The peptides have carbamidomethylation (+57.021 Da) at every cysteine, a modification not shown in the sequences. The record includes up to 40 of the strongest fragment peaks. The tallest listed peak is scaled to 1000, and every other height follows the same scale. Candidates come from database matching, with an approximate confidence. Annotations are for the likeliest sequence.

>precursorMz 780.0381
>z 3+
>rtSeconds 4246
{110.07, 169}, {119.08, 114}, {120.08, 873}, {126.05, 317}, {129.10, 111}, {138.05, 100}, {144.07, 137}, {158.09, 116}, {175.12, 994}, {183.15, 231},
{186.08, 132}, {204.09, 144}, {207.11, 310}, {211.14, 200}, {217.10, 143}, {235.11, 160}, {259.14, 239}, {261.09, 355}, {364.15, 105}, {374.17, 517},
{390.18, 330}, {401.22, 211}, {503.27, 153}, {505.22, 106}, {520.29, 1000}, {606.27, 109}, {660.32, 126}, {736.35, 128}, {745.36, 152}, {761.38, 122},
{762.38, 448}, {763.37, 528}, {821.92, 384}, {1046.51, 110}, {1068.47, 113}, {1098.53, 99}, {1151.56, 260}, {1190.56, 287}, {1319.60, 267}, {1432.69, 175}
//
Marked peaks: 761.38 y_6, 1046.51 y_9 +GEV, 1190.56 y_11 +GS, 1319.60 y_12 +E, 660.32 y_12^2, 1432.69 y_13 +I, 821.92 y_15^2 +PI, 235.11 b_2 +FS, 364.15 b_3 +E, 129.10 y_1-18, 217.10 b_2-18, 207.11 a_2, 120.08 immonium F
Suggested sequence: FSESSSAPIIEGSGEVEENKNK, probability 90%
Calculated mass: 2337.0972 Da
Precursor mass error: -2.0 ppm
Share of listed intensity explained: 30%
Bonds covered: 8 of 21
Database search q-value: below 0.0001
Protein: Versican core protein (Vcan, Q62059)
Position in protein: 1598-1619
Organism: Mus musculus
Neutral mass: 2337.092 Da
Residues whose order the peaks leave open: F1-S2, S4-A7, P8-I9, G12-S13, G14-V16, E17-K22

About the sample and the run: The sample analysed here came from Mus musculus. Protease used: trypsin. Fragment spectra were generated by HCD and measured on Orbitrap Exploris 480.